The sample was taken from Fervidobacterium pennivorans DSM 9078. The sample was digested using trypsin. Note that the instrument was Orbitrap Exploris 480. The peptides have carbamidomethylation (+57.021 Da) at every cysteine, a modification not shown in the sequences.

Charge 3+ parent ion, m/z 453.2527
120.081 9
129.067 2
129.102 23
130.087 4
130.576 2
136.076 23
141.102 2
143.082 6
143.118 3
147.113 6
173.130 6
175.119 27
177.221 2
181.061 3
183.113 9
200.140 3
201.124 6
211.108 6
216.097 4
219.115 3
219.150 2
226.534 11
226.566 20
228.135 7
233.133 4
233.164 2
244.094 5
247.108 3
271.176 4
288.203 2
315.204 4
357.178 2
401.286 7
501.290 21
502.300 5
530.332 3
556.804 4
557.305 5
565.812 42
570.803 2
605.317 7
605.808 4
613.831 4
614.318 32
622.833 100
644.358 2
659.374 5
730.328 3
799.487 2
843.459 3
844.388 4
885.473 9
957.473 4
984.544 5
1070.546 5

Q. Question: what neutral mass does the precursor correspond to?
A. Computed: 1356.736 Da. Method: (m/z − 1.00728) × 3.

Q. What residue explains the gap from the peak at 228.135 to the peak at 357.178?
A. The two peaks differ by 129.043; this matches glutamate (E), residue mass 129.043.

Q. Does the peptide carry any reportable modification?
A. No, none.

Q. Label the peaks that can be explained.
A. 622.833 is y10++, 565.812 is y9++, 614.318 is y10-NH3++, 175.119 is y1, 501.290 is y8++, 885.473 is y7-NH3, 228.135 is b2, 401.286 is y3, 211.108 is b2-NH3, 244.094 is int(NE), 557.305 is y9-NH3++, 1070.546 is b9, 984.544 is y8-NH3, 659.374 is y5, 613.831 is y10-H2O++, 957.473 is b8, 556.804 is y9-H2O++, 216.097 is int(NE-CO), 271.176 is y2-NH3, 530.332 is y4, 200.140 is a2, 288.203 is y2, 357.178 is b3

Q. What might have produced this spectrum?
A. INEVSREELIR
Reliability: 99%

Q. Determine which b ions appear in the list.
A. b2, b3, b8 and b9.

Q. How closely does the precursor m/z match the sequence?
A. A theoretical m/z of 453.2527 puts the error at +0.1 ppm.

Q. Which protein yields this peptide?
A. Monosaccharide ABC transporter ATP-binding protein, CUT2 family (Ferpe_0156, H9U9W6), residues 223 to 233.

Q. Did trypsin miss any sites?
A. Yes: after R6 (1 in all).